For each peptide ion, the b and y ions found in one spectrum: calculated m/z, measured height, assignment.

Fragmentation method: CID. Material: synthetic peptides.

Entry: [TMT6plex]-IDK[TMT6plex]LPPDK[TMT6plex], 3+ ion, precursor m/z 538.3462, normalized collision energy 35
294.681 / 3 y3^2
343.254 / 17 b1
376.276 / 36 y1
399.750 / 1 y5^2
408.273 / 34 b3^2
458.281 / 24 b2
464.815 / 100 b4^2
491.303 / 10 y2
513.342 / 14 b5^2
578.379 / 37 y6^2
588.355 / 17 y3
619.381 / 44 b7^2
635.892 / 9 y7^2
685.408 / 54 y4
798.492 / 5 y5
815.539 / 4 b3
928.623 / 12 b4

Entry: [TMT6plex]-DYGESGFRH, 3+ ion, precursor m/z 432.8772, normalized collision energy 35
156.077 / 19 y1
156.593 / 3 y2^2
230.127 / 13 y3^2
258.638 / 22 y4^2
302.154 / 99 y5^2
312.178 / 13 y2
345.197 / 27 b1
366.675 / 6 y6^2
395.186 / 8 y7^2
459.246 / 29 y3
476.717 / 22 y8^2
508.260 / 30 b2
516.268 / 64 y4
565.282 / 64 b3
571.277 / 100 b8^2
603.300 / 59 y5
694.325 / 74 b4
732.342 / 2 y6
781.357 / 7 b5
838.378 / 3 b6

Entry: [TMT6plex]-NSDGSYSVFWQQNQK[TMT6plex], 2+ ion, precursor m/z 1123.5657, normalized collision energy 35
344.213 / 9 b1
376.276 / 30 y1
431.245 / 4 b2
504.334 / 15 y2
546.272 / 100 b3
603.294 / 7 b4
604.325 / 2 y7^2
618.377 / 26 y3
653.859 / 5 y8^2
690.326 / 13 b5
746.436 / 33 y4
822.423 / 3 y11^2
850.933 / 3 y12^2
853.389 / 27 b6
874.494 / 47 y5
908.447 / 7 y13^2
940.421 / 46 b7
951.963 / 7 y14^2
1039.489 / 56 b8
1060.574 / 68 y6
1186.558 / 55 b9
1207.642 / 85 y7
1306.711 / 16 y8
1372.637 / 32 b10
1393.743 / 29 y9
1500.696 / 21 b11
1556.806 / 15 y10
1628.754 / 11 b12
1643.838 / 7 y11
1700.859 / 72 y12
1742.797 / 6 b13
1815.886 / 4 y13
1870.856 / 13 b14
1902.918 / 3 y14

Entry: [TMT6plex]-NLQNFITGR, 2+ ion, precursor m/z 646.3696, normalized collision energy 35
232.140 / 6 y2
333.188 / 21 y3
344.213 / 73 b1
446.272 / 18 y4
457.297 / 52 b2
474.767 / 5 y8^2
585.356 / 55 b3
593.341 / 23 y5
699.399 / 74 b4
707.383 / 42 y6
835.442 / 61 y7
846.467 / 100 b5
948.526 / 71 y8
959.551 / 96 b6
1060.599 / 35 b7
1117.620 / 31 b8

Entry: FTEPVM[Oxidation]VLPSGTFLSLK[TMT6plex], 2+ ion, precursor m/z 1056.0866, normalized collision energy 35
376.276 / 20 y1
475.219 / 2 b4
489.360 / 3 y2
541.326 / 1 y8^2
574.287 / 3 b5
576.392 / 9 y3
589.853 / 2 y9^2
646.395 / 4 y10^2
689.476 / 2 y4
695.929 / 3 y11^2
721.323 / 3 b6
769.447 / 25 y12^2
818.981 / 5 y13^2
820.391 / 8 b7
836.544 / 5 y5
867.507 / 20 y14^2
932.029 / 9 y15^2
933.475 / 17 b8
937.592 / 6 y6
982.552 / 13 y16^2
994.613 / 17 y7
1030.528 / 4 b9
1081.646 / 6 y8
1117.560 / 3 b10
1174.581 / 2 b11
1178.698 / 100 y9
1275.629 / 6 b12
1291.782 / 23 y10
1390.851 / 5 y11
1422.697 / 2 b13
1535.781 / 5 b14
1537.886 / 6 y12
1622.813 / 2 b15
1636.955 / 3 y13
1734.007 / 3 y14
1735.898 / 7 b16

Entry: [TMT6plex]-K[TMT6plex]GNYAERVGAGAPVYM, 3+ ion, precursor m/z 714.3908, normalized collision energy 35
313.122 / 8 y2
379.750 / 1 b3^2
461.282 / 1 b4^2
509.243 / 5 y4
561.321 / 2 b6^2
610.808 / 55 y12^2
637.301 / 1 y6
639.372 / 4 b7^2
688.906 / 2 b8^2
752.935 / 2 b10^2
781.446 / 9 b11^2
816.965 / 52 b12^2
865.491 / 8 b13^2
915.025 / 100 b14^2
992.593 / 8 b5
996.557 / 18 b15^2
1020.530 / 1 y10

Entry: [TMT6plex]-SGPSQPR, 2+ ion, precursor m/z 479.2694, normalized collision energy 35
175.119 / 12 y1
244.135 / 2 y4^2
272.172 / 16 y2
317.202 / 14 b1
321.172 / 4 y6^2
374.224 / 17 b2
400.230 / 9 y3
471.276 / 2 b3
487.262 / 3 y4
558.308 / 18 b4
584.315 / 13 y5
641.337 / 28 y6
686.367 / 100 b5
783.420 / 10 b6

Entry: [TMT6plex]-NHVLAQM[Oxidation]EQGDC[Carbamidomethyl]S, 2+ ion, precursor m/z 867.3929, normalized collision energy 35
266.081 / 5 y2
344.213 / 11 b1
438.129 / 5 y4
481.272 / 38 b2
566.188 / 24 y5
580.340 / 86 b3
584.803 / 8 b8^2
677.343 / 43 b10^2
693.424 / 100 b4
695.230 / 30 y6
695.790 / 8 y12^2
734.856 / 3 b11^2
764.462 / 73 b5
814.872 / 14 b12^2
842.266 / 30 y7
892.520 / 43 b6
970.324 / 14 y8
1039.556 / 16 b7
1041.361 / 32 y9
1154.445 / 24 y10
1168.598 / 19 b8
1253.514 / 5 y11
1296.657 / 8 b9
1468.705 / 3 b11

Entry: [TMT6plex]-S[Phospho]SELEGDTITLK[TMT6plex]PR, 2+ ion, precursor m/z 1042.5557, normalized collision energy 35
397.169 / 3 b1
484.201 / 2 b2
529.350 / 4 y7^2
586.864 / 4 y8^2
613.243 / 8 b3
615.374 / 4 y9^2
629.430 / 30 y3
679.896 / 4 y10^2
726.327 / 6 b4
736.438 / 2 y11^2
742.514 / 14 y4
843.561 / 38 y5
844.475 / 27 y13^2
855.370 / 32 b5
906.973 / 13 b12^2
912.391 / 12 b6
955.500 / 11 b13^2
956.645 / 28 y6
1027.418 / 37 b7
1057.693 / 100 y7
1128.466 / 5 b8
1172.720 / 13 y8
1229.741 / 37 y9
1241.550 / 4 b9
1342.598 / 2 b10
1358.784 / 18 y10
1455.682 / 6 b11
1471.868 / 13 y11
1600.911 / 4 y12
1687.943 / 8 y13
1812.940 / 15 b12
1909.992 / 2 b13

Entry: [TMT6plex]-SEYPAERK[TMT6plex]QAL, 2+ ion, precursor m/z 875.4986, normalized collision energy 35
317.202 / 12 b1
422.782 / 9 y5^2
446.245 / 76 b2
487.303 / 1 y6^2
531.775 / 2 b7^2
571.348 / 22 y8^2
609.308 / 61 b3
652.880 / 100 y9^2
688.456 / 33 y4
706.361 / 6 b4
710.403 / 15 b8^2
717.401 / 11 y10^2
774.433 / 47 b9^2
777.398 / 15 b5
809.951 / 50 b10^2
844.557 / 87 y5
906.441 / 55 b6
973.599 / 9 y6
1044.636 / 8 y7
1062.542 / 13 b7
1141.689 / 92 y8
1304.752 / 52 y9
1419.800 / 2 b8
1433.795 / 12 y10

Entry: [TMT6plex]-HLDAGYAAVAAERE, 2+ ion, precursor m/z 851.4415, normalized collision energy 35
304.162 / 6 y2
367.229 / 15 b1
433.204 / 1 y3
479.253 / 10 b7^2
480.313 / 11 b2
490.246 / 1 y9^2
504.241 / 6 y4
514.772 / 7 b8^2
518.757 / 2 y10^2
554.275 / 2 y11^2
564.306 / 4 b9^2
575.278 / 8 y5
595.340 / 79 b3
599.825 / 7 b10^2
611.789 / 2 y12^2
666.377 / 12 b4
668.331 / 2 y13^2
674.347 / 6 y6
699.864 / 3 b12^2
723.399 / 7 b5
745.384 / 9 y7
777.915 / 83 b13^2
816.421 / 10 y8
886.462 / 7 b6
957.499 / 9 b7
979.484 / 31 y9
1028.536 / 12 b8
1036.506 / 16 y10
1107.543 / 100 y11
1127.605 / 11 b9
1198.642 / 13 b10
1222.570 / 22 y12
1269.679 / 5 b11
1335.654 / 26 y13
1398.721 / 7 b12